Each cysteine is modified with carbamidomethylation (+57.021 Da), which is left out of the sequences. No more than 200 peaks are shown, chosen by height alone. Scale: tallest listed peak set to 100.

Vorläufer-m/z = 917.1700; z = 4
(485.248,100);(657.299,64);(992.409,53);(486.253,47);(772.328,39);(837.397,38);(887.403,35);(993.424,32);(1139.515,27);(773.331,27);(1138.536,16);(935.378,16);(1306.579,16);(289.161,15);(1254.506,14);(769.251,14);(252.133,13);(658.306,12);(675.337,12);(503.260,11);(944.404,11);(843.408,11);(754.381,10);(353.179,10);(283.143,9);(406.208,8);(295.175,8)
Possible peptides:
  GPQGHQGPAGPPGPPGPPGPPGVSGGGYDFGYDGDFYR (toss-up)
Precursor neutral mass: 3664.651 Da
Identified fragments:
int GPP	252.13
b3	283.14
int PGPPG	406.21
y3	485.25
y3 isotope	486.25
int PPGPPG	503.26
y5	657.30
y5 isotope	658.31
y6	772.33
y6 isotope	773.33
b10	887.40
y7	935.38
y8	992.41
b13	1138.54
y10	1254.51

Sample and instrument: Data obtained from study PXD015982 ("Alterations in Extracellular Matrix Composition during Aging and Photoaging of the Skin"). The proteins had been digested by trypsin. MS/MS acquired on LTQ Orbitrap Velos.